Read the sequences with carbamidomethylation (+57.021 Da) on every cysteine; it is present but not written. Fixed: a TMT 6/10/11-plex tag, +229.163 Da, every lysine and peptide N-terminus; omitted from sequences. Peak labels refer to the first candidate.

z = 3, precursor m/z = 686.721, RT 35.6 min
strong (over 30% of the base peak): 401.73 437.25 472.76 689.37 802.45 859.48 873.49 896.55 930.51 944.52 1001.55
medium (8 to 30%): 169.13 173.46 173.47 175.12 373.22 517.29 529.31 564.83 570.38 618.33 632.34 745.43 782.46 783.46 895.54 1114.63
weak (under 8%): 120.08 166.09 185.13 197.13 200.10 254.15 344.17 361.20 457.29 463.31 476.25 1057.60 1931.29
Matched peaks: {"y_1 +R": 175.12, "y_2 +W": 361.20, "y_4 +GV": 517.29, "y_5 +T": 618.33, "y_6 +A": 689.37, "y_7^2+ +L": 401.73, "y_8 +G": 859.48, "y_9 +A": 930.51, "y_10 +A": 1001.55, "y_11 +I": 1114.63, "b_4": 632.34, "b_5 +L": 745.43, "b_6 +G": 802.45, "b_7 +A": 873.49, "b_8 +A": 944.52, "b_9 +I": 1057.60, "y_2-NH3": 344.17, "int(AL)": 185.13, "int(GAA)": 200.10}
Match: ETTALGAAIAAGLATGVWR
Probability correct: 99%
Theoretical neutral mass: 2057.1472 Da; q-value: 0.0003; Source protein: glycerol kinase (CTHT_0042250, G0SAG9); Position in protein: 511-529; Order taken from the database: E1-A4, G16-V17

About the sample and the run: Species: Thermochaetoides thermophila. Recorded for this sample: strain: CGMCC 3.17990; material: mycelium; medium: CCM medium; time: 3 days growth; temperature: 30, 50 and 55 °C mixed in one TMT set; fraction: 12. Enzyme used for proteolysis: trypsin. Instrument: Q Exactive Plus (fragmentation by HCD).